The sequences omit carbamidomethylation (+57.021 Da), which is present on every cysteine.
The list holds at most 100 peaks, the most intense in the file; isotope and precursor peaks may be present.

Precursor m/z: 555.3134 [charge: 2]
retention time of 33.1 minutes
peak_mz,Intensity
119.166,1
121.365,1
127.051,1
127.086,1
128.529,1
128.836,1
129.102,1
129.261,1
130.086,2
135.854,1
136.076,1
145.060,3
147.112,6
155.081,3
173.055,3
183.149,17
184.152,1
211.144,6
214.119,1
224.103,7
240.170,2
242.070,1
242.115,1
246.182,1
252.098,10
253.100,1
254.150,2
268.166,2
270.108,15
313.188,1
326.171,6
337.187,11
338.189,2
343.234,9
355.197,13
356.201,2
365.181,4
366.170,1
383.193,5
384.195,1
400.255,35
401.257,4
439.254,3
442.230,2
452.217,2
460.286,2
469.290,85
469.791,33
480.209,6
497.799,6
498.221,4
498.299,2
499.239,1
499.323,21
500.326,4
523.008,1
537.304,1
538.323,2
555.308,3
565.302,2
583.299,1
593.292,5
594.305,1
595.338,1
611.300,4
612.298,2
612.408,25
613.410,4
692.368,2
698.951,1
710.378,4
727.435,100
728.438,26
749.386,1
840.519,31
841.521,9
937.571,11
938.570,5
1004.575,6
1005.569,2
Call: N(+0.98)GPIDLVGPVK
Probability correct: 99%
Chemical formula: C50H84N12O16
Precursor error: -0.5 ppm
Backbone bonds with an ion: 10 of 10
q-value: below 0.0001
Protein match: Lipoprotein signal peptidase (lspA1, A0A0D8FTM1)
Identified fragments: y1 (147.112), y2 (246.182), y3 (343.234), y4 (400.255), y5 (499.323), y6 (612.408), y7 (727.435), y8 (840.519), y9 (937.571), y9^2+ (469.290), y10^2+ (497.799), b2 (173.055), b3 (270.108), b4 (383.193), b5 (498.221), b6 (611.300), b7 (710.378), y1-H2O (129.102), y1-NH3 (130.086), y9-H2O^2+ (460.286), b3-H2O (252.098), b4-H2O (365.181), b4-NH3 (366.170), b5-H2O (480.209), b6-H2O (593.292), b7-H2O (692.368), b8-H2O (749.386), a2 (145.060), a3 (242.115), a4 (355.197), GP-CO internal (127.086), GP internal (155.081), PI-CO internal (183.149), PI internal (211.144), VGP internal (254.150), GPI internal (268.166), PID internal (326.171), PIDL internal (439.254), PIDLV internal (538.323), PI-CO internal iso1 (184.152), b3-H2O iso1 (253.100), a4 iso1 (356.201), b4 iso1 (384.195), y4 iso1 (401.257), y9^2+ iso1 (469.791), y10^2+ iso1 (498.299), y5 iso1 (500.326), b6 iso1 (612.298), y6 iso1 (613.410), y7 iso1 (728.438), y8 iso1 (841.521), y9 iso1 (938.570)

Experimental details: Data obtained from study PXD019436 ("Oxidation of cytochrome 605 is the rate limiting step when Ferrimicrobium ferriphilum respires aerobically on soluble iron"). Species of origin: Ferrimicrobium acidiphilum DSM 19497. Conditions of this sample: strain: DSM 19497; material: cells. Proteins were proteolysed with trypsin. Fragment spectra were generated by HCD and measured on Orbitrap Fusion.